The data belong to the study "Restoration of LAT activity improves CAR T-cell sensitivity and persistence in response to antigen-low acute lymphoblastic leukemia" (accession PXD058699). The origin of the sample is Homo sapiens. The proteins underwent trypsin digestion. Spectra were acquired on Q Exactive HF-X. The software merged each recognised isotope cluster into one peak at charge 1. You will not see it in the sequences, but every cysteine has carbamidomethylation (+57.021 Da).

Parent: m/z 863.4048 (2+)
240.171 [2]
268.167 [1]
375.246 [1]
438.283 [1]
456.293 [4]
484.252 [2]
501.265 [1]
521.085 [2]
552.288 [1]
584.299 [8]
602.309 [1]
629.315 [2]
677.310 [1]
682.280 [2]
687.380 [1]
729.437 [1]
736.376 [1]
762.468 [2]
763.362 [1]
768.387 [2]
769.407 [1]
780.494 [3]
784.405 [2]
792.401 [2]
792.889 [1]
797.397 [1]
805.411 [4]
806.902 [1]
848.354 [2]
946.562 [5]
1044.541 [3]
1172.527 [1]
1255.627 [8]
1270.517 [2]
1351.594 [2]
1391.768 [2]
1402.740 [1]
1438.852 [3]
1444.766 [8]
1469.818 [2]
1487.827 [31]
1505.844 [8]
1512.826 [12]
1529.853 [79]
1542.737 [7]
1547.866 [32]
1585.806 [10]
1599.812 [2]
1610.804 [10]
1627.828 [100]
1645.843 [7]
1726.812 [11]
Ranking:
- LACRT[Phospho]PS[Phospho]PARPALR (prob. 0.90)
Modified residues: phosphorylation on T5 and phosphorylation on S7 | Monoisotopic mass: 1724.7947 Da | Mass error: +0.2 ppm | Explained intensity: 8% | Bonds covered: 4 of 13 | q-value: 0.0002 | Protein: DNA replication factor Cdt1 (CDT1, Q9H211) | Measured neutral mass: 1724.795 Da | Residues whose order the peaks leave open: L1-R4, P6-S7, P8-R10, P11-R14
Matched peaks:
- y4, 456.293
- y7 +PAR, 780.494
- y9 +PS[Phospho], 1044.541
- b4, 501.265
- b5 +T[Phospho], 682.280
- b10, 1270.517
- y4-H2O, 438.283
- y9-H3PO4, 946.562
- b5-H3PO4, 584.299
- b7-H3PO4, 848.354
- b10-H3PO4, 1172.527